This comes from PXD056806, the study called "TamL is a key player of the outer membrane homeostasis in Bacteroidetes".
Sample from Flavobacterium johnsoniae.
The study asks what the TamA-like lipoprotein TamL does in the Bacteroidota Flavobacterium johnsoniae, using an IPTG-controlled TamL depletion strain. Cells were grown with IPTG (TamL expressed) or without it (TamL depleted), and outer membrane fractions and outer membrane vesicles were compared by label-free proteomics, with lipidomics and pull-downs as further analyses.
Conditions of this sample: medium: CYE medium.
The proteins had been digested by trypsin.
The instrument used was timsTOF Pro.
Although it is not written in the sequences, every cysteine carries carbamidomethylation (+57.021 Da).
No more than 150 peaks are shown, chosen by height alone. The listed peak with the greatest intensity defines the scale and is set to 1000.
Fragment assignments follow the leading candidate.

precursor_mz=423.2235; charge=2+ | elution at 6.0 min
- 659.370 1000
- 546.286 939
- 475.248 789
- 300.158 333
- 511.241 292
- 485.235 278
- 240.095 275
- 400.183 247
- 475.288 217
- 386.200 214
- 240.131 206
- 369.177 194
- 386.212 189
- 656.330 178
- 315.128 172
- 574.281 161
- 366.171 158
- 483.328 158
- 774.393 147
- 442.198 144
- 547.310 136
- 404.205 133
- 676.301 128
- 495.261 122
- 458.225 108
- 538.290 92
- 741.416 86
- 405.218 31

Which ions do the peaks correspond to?
* 404.205 = y(3) +EQK
* 475.248 = y(4) +A
* 546.286 = y(5) +A
* 659.370 = y(6) +L
* 774.393 = y(7) +D
* 300.158 = b(3) +ADL
* 386.200 = y(3)-18
* 458.225 = y(4)-17
* 400.183 = int AAEQ

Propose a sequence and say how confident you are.
ADLAAEQK
Confidence in the match: confident

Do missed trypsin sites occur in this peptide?
No missed sites.